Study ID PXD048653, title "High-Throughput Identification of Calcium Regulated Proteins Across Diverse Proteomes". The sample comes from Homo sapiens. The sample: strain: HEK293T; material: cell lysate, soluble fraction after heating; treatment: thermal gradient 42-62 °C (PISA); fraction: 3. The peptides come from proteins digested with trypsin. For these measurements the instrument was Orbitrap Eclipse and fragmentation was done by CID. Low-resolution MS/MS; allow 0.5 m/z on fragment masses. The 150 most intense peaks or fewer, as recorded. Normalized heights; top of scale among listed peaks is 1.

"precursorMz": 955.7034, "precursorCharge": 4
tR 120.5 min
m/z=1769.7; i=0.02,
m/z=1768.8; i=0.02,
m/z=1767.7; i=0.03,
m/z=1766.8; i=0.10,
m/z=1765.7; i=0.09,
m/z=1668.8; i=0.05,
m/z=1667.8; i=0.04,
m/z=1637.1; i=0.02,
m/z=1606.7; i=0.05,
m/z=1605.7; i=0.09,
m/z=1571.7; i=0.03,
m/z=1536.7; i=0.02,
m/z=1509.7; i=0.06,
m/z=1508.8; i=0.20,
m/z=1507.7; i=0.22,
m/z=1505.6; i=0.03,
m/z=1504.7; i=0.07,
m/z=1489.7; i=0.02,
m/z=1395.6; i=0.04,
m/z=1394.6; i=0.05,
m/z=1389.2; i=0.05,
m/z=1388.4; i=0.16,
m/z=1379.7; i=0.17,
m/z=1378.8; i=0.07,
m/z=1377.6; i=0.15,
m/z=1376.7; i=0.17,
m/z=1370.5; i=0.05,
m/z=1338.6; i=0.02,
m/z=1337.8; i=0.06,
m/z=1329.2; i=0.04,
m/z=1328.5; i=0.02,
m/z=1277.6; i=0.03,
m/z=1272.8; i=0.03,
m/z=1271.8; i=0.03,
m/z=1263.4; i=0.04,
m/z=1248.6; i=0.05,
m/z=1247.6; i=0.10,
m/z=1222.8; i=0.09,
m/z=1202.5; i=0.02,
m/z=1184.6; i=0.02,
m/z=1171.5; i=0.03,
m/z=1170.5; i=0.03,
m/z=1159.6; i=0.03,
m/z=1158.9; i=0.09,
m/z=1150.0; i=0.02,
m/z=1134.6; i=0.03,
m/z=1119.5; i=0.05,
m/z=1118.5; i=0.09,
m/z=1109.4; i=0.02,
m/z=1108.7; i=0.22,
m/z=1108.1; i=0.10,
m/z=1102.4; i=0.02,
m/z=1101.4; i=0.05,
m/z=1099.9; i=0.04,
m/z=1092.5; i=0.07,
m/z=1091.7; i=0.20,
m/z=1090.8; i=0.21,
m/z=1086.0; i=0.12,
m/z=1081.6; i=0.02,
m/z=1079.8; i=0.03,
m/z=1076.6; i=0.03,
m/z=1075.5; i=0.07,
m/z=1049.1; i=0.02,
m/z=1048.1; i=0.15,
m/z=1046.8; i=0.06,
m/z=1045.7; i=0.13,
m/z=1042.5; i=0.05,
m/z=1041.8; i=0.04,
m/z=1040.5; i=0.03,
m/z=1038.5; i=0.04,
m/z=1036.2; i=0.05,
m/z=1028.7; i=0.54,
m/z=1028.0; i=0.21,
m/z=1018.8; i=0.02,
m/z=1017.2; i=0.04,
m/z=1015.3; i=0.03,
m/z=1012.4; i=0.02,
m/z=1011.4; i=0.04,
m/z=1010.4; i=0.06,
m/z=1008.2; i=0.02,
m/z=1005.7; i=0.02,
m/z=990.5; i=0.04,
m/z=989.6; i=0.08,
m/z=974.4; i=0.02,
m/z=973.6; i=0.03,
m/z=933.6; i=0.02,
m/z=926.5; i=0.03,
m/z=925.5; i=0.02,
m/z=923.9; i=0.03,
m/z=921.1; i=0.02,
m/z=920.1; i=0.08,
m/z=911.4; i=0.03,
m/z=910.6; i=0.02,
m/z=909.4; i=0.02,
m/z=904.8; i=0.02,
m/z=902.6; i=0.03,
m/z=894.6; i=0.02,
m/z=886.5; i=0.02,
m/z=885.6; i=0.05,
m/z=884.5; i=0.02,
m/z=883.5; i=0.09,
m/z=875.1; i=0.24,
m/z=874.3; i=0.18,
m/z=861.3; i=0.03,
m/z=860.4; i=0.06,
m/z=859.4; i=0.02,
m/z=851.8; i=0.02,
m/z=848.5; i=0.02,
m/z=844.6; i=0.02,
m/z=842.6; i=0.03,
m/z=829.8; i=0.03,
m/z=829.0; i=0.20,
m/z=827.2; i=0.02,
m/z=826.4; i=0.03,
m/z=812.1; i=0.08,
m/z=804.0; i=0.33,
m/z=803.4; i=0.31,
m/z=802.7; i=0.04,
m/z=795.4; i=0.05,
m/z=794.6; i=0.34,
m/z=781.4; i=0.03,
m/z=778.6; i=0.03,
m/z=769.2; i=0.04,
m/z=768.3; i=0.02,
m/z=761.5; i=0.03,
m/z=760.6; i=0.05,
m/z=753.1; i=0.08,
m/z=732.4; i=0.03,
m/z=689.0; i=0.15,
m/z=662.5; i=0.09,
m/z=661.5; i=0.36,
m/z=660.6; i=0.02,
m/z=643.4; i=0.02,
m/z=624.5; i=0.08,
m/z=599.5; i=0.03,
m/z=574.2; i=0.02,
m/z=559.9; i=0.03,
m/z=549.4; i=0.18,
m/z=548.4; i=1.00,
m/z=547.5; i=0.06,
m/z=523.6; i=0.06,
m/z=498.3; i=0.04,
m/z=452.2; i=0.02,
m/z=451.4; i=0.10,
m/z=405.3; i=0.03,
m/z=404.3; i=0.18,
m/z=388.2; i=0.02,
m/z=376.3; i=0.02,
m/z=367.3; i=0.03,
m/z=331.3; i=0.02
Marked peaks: 451.4 y1; 548.4 y2; 661.5 y3; 760.6 y4; 1045.7 y7; 812.1 y12 2+; 1028.0 y16 2+; 1108.1 y17 2+; 1158.9 y18 2+; 1222.8 y19 2+; 404.3 b1; 860.4 b5; 989.6 b6; 1118.5 b7; 1247.6 b8; 624.5 b8 2+; 1376.7 b9; 689.0 b9 2+; 1504.7 b10; 1605.7 b11; 803.4 b11 2+; 1765.7 b12; 883.5 b12 2+; 1388.4 b21 2+; 1090.8 b16-H2O 2+; 376.3 a1; 405.3 b1 13C; 549.4 y2 13C; 662.5 y3 13C; 761.5 y4 13C; 861.3 b5 13C; 990.5 b6 13C; 1046.8 y7 13C; 1119.5 b7 13C; 1248.6 b8 13C; 1377.6 b9 13C; 1505.6 b10 13C; 1606.7 b11 13C; 1766.8 b12 13C
Leading candidate: [TMTpro]-VPDDEEEEEQTC[Carbamidomethyl]PSTFSEEMTPTSVIPK[TMTpro] - high, 99%
Modified residues: a TMTpro tag on the N-terminus, carbamidomethylation on C12 and a TMTpro tag on K28 | Elemental formula: C150[13C]14H257N33[15N]4O62S2 | Calculated monoisotopic mass: 3818.7887 Da | Error: -1.1 ppm | Explained intensity: 44% | Backbone bonds with an ion: 15 of 27 | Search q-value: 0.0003 | Source protein: Phosphatase and actin regulator 4 (PHACTR4, Q8IZ21) | Residues: 474-501 | Protein's organism: Homo sapiens | Precursor neutral mass: 3818.784 Da | Order taken from the database: P2-E5, P13-F16, S17-T21, P22-S24